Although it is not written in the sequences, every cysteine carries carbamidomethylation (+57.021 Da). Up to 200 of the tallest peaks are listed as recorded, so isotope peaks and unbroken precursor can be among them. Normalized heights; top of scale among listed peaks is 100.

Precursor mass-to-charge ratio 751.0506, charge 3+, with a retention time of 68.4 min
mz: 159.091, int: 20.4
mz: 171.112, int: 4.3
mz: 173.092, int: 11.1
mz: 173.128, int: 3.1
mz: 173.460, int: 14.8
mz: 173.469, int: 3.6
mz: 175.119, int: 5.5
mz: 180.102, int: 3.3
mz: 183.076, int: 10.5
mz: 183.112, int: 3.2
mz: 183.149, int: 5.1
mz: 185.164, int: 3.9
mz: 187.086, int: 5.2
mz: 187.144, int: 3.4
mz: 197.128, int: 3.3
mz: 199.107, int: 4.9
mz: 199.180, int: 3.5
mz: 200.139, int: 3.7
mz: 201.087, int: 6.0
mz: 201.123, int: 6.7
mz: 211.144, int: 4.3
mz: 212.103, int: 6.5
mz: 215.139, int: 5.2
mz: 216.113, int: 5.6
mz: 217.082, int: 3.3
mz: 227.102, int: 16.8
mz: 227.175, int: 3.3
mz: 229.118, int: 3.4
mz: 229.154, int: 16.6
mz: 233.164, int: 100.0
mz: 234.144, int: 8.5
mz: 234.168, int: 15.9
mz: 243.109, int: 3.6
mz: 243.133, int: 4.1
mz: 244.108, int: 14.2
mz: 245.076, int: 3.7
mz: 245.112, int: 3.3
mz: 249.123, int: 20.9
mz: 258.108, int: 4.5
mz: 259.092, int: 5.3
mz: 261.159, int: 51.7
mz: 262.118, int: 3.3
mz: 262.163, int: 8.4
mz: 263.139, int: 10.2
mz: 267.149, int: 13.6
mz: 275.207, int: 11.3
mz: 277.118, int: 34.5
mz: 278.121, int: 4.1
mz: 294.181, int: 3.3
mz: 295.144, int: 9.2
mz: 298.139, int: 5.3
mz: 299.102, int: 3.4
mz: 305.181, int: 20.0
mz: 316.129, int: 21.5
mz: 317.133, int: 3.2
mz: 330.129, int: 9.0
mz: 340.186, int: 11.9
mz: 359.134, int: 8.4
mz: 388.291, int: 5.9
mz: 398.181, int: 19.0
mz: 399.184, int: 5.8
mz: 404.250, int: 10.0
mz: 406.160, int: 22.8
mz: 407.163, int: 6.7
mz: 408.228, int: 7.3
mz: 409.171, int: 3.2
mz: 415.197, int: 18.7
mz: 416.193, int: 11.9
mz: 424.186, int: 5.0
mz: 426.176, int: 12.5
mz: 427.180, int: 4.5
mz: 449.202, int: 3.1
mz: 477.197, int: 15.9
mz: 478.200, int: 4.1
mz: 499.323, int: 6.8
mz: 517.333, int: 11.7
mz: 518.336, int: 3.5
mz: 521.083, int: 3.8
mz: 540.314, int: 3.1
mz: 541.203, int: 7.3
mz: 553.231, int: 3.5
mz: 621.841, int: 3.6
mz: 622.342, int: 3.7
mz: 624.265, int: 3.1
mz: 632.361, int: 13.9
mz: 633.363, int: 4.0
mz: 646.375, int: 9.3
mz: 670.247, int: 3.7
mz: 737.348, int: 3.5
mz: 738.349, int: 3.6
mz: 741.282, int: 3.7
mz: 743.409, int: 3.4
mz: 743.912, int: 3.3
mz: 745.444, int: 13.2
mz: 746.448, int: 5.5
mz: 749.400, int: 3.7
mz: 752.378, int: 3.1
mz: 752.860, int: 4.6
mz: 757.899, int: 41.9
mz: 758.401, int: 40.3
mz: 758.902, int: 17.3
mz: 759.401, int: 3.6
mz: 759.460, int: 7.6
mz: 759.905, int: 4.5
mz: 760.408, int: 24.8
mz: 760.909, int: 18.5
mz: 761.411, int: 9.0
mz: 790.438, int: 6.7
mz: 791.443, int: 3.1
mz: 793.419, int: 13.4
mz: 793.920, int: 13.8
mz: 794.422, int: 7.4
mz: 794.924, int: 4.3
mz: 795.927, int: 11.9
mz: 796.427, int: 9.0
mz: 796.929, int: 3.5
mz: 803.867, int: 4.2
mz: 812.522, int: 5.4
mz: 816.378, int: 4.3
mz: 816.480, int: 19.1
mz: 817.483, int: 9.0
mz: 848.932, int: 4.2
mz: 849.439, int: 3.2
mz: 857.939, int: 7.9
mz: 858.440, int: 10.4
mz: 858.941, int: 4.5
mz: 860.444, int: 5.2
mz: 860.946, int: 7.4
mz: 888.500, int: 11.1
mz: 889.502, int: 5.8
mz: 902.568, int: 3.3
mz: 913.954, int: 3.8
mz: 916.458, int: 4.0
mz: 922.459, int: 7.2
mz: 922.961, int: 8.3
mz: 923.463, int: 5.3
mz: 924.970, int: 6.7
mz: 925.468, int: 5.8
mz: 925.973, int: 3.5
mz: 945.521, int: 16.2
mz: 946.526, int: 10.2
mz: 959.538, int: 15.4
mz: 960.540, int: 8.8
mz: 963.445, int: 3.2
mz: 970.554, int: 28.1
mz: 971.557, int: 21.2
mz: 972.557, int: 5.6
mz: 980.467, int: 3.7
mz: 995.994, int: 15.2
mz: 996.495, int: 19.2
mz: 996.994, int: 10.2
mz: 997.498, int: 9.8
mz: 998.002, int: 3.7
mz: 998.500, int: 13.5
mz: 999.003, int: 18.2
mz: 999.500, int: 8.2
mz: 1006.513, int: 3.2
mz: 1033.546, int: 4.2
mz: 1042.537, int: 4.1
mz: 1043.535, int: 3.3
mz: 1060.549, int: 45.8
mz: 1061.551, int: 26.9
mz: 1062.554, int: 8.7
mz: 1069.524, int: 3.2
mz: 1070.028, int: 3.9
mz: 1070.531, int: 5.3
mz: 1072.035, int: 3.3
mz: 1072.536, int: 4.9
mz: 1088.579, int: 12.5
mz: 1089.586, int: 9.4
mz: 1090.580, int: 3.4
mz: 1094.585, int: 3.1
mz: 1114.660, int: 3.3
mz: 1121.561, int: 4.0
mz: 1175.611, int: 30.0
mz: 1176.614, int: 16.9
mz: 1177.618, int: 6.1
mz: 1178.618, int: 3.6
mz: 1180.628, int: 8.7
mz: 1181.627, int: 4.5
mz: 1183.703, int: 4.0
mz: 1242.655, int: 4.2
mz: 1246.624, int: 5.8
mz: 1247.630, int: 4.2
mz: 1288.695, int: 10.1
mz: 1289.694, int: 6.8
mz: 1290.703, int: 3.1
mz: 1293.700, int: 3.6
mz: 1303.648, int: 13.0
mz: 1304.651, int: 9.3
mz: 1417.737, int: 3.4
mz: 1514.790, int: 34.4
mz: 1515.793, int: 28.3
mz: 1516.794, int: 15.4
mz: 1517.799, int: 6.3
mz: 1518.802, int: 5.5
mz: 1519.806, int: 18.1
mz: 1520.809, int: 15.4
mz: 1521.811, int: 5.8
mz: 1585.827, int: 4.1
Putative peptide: unknown

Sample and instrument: Digestion protease: trypsin. Instrument used: Orbitrap Fusion. Fragmentation used: HCD.